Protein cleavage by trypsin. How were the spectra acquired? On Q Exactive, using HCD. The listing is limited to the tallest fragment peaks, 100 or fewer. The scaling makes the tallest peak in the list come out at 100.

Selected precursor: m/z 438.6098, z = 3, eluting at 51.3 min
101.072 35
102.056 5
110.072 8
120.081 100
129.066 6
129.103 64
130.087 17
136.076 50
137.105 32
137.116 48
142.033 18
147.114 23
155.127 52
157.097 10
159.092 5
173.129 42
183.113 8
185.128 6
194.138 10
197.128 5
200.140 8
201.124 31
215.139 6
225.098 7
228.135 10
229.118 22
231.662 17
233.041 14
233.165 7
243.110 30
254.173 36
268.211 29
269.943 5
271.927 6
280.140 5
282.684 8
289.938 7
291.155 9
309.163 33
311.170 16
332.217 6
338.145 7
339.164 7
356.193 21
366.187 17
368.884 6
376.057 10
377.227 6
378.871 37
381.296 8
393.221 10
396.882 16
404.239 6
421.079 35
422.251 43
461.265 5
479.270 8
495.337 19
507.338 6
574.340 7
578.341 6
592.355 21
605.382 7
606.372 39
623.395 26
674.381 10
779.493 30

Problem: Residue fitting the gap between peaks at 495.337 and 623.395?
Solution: For a gap of 128.058, the match is glutamine (Q), with residue mass 128.059.

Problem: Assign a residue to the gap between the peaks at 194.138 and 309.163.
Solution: The observed gap, 115.025, agrees with the residue mass of aspartate (D), 115.027.

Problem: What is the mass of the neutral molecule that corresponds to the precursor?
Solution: Mass (neutral) 1312.808 Da, computed as (m/z − 1.00728) × 3.

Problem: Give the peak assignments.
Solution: 155.127: y1 +K(+8.01) | 268.211: y2 +L | 381.296: y3 +L | 495.337: y4 +N | 623.395: y5 +Q | 779.493: y7 +GV | 194.138: b2 +GK(+8.01) | 309.163: b3 +D | 422.251: b4 +L | 592.355: b6 +IG | 137.116: y1-H2O | 606.372: y5-NH3 | 291.155: b3-H2O | 404.239: b4-H2O | 574.340: b6-H2O | 356.193: int(QNL) | 101.072: imm. Q

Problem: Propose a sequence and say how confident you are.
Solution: GK(+8.01)DLIGVQNLLK(+8.01)
How sure: 99%
Not ruled out: nothing close

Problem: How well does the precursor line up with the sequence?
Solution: The calculated m/z equals 438.6089; accordingly, the error equals +2.0 ppm.

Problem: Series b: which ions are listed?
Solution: b2, b3, b4 and b6.